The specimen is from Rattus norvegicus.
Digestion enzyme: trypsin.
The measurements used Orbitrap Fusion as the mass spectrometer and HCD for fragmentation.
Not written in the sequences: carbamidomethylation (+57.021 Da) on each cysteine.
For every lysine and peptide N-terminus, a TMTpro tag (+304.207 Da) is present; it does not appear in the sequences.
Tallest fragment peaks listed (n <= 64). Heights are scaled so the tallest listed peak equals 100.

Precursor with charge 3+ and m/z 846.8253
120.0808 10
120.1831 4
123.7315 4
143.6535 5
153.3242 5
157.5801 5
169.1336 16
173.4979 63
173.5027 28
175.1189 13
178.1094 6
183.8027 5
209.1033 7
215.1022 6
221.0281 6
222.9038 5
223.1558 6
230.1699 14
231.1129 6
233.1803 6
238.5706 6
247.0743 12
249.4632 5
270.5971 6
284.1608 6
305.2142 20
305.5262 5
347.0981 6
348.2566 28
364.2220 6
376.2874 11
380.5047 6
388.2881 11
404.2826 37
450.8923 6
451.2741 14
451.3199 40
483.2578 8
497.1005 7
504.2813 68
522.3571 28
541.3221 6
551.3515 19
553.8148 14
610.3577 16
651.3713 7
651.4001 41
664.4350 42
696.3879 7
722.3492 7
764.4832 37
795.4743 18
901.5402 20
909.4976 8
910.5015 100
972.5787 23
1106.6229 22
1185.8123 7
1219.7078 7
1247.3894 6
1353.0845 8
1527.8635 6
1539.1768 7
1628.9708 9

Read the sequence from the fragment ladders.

The precursor is at m/z 846.8253, its charge is 3+, and its neutral mass is 2537.454 Da.

y series | from C-terminus | start H2O + H+ (19.018):
y1 451.3199: +432.3021 = K(+304.21)
y2 522.3571: +71.0372 = A
y3 651.4001: +129.0430 = E
y4 764.4832: +113.0831 = L/I
y5 901.5402: +137.0570 = H
y6 972.5787: +71.0385 = A
y ion 1628.9708: +656.3921 = a stretch that the mass alone does not identify
From the last y ion up to MH+: 909.49 = a stretch that the mass alone does not identify

The b series goes from the N-terminus, and its starting value is a proton (1.007):
b1 404.2826: +403.2753 = V with the terminal +304.21
b2 551.3515: +147.0689 = F
b3 664.4350: +113.0835 = L/I
b4 795.4743: +131.0393 = M
b5 910.5015: +115.0272 = D
b7 1106.6229: +196.1214 = a gap consistent with P + V
b8 1219.7078: +113.0849 = L/I

b 1219.7078 plus y 972.5787 differs from the neutral mass plus two protons by 347.18 = a stretch that the mass alone does not identify

Together the steps give VFLMD<gap 196.1214>L<gap 347.18>AHLEAK, with each open stretch written as its mass. Each L may be isoleucine.

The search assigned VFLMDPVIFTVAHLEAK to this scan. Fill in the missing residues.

196.1214 Da is PV, whose residues add up to 196.121.
347.18 Da is FTV, whose residues add up to 347.185.
Peptide mass: 2537.458 Da (calculated).

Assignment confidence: 0.99
Matched peaks:
- 451.3199: y1
- 522.3571: y2
- 651.4001: y3
- 764.4832: y4
- 901.5402: y5
- 451.2741: y5²⁺
- 972.5787: y6
- 1628.9708: y12
- 404.2826: b1
- 551.3515: b2
- 664.4350: b3
- 795.4743: b4
- 910.5015: b5
- 1106.6229: b7
- 1219.7078: b8
- 376.2874: a1
- 209.1033: internal-AH
- 247.0743: internal-MD
- 120.0808: Imm-F
- 305.2142: tag ion